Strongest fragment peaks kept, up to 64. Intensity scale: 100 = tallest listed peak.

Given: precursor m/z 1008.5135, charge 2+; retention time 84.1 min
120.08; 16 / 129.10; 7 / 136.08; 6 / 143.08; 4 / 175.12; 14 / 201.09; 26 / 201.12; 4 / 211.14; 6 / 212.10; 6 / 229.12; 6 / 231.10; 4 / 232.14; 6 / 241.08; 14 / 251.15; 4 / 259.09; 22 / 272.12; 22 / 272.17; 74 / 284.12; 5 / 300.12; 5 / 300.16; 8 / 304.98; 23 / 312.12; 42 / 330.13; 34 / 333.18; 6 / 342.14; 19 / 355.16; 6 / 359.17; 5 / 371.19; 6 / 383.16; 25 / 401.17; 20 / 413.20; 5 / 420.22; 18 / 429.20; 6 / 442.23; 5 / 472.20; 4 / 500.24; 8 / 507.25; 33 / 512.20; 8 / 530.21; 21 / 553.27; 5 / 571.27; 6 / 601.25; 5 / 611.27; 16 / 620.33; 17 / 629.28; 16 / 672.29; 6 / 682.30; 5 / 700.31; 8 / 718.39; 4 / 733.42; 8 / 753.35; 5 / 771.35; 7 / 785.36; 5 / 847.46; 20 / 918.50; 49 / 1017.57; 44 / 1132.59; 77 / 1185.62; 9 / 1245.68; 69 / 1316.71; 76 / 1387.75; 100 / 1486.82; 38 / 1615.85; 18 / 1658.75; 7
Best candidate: EEAAEVAALDVANIISSTGR 0.99
Theoretical neutral mass: 2015.0171 Da
Mass error: -2.3 ppm
Backbone bonds with an ion: 18 of 19
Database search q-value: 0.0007
Source protein: HIRA-interacting protein 3 (Hirip3, Q8BLH7)
Location: 530-549
Taxon: Mus musculus
Measured neutral mass: 2015.012 Da
Order not fixed by the main ion series: none
Labelled peaks:
  1387.75 y14
  1132.59 y11
  1316.71 y13
  1245.68 y12
  918.50 y9
  1017.57 y10
  312.12 b3-H2O
  1486.82 y15
  330.13 b3
  507.25 y5
  201.09 int. EA
  383.16 b4-H2O
  259.09 b2
  272.12 int. EAA
  530.21 b5
  401.17 b4
  847.46 y8
  1615.85 y16
  420.22 y4
  620.33 y6
  611.27 b6-H2O
  629.28 b6
  241.08 b2-H2O
  175.12 y1
  300.16 int. AEV
  512.20 b5-H2O
  700.31 b7
  733.42 y7
  771.35 b8
  333.18 y3
  232.14 y2
  229.12 int. EV
  371.19 int. AAEV
  682.30 b7-H2O
  753.35 b8-H2O
  143.08 int. AA
  231.10 a2
  201.12 int. IS

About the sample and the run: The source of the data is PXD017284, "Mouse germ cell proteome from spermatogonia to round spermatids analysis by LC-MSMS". Origin (species): Mus musculus. The sample: material: male germ cells; time: round spermatids; fraction: fraction 1. Digestion of the proteins employed trypsin. Run on Q Exactive HF, fragmented with HCD.